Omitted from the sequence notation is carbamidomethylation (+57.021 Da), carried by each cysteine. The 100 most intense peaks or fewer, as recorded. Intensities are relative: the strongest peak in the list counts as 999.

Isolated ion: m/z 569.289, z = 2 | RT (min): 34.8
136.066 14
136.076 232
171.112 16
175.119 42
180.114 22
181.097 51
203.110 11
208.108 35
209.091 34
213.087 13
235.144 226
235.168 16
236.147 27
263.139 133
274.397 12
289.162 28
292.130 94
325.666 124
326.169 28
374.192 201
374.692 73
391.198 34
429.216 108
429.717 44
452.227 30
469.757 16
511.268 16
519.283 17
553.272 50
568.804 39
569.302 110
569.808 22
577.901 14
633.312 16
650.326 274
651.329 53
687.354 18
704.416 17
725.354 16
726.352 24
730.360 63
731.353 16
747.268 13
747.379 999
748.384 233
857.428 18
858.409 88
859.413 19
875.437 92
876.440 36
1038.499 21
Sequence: VYQPPTYNR - 99%
Mods: none
Calculated mass: 1136.5615 Da
Intensity explained: 84%
Backbone bonds with an ion: 8 of 8
From protein: Angiopoietin-related protein 2 (Angptl2, Q9R045)
Residues: 224-232
Species: Mus musculus
Observed mass: 1136.563 Da
Order not fixed by the main ion series: none
Peak labels: 136.08 -> Imm-Y; 175.12 -> y1; 235.14 -> a2; 236.15 -> a2 isotope; 263.14 -> b2; 289.16 -> y2; 292.13 -> internal YQ; 325.67 -> y5 2+; 326.17 -> y5 2+ isotope; 374.19 -> y6 2+; 374.69 -> y6 2+ isotope; 391.20 -> b3; 429.22 -> y7-H2O 2+; 429.72 -> y7-H2O 2+ isotope; 452.23 -> y3; 553.27 -> y4; 650.33 -> y5; 651.33 -> y5 isotope; 747.38 -> y6; 748.38 -> y6 isotope; 857.43 -> y7-H2O; 858.41 -> y7-NH3; 859.41 -> y7-NH3 isotope; 875.44 -> y7; 876.44 -> y7 isotope; 1038.50 -> y8

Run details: Sample from Mus musculus. The protease used was trypsin. The mass spectrometer used was Q Exactive, with HCD as the fragmentation method.